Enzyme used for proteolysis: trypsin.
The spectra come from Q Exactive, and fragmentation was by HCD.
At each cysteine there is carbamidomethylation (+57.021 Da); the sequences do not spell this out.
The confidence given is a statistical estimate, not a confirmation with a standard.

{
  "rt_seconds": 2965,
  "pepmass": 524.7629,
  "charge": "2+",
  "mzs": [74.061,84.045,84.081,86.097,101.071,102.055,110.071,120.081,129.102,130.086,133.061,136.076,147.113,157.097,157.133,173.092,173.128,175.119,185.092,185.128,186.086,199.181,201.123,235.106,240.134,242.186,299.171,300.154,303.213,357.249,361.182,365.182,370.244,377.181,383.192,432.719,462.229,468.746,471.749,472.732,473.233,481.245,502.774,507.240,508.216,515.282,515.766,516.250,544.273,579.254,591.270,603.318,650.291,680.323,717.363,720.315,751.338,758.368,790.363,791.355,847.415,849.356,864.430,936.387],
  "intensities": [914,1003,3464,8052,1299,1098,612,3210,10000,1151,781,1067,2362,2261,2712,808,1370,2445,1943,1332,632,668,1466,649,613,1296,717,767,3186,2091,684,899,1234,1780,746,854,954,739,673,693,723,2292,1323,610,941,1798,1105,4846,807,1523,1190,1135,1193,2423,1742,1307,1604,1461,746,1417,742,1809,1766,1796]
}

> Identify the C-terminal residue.
Arginine (R)

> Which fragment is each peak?
y1 +R	175.119
y2 +K	303.213
y5 +AND	603.318
y6 +N	717.363
y7 +F	864.430
y7^2	432.719
y8^2 +P	481.245
b2 +SP	185.092
y8-17^2	472.732
a2	157.097
parent-17^2	516.250
immonium K-17	84.081
immonium F	120.081
y8-17^2 13C	473.233

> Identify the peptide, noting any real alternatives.
SPFNANDKR (firm, 99%)

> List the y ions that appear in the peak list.
y1, y2, y5, y6, y7 and y8.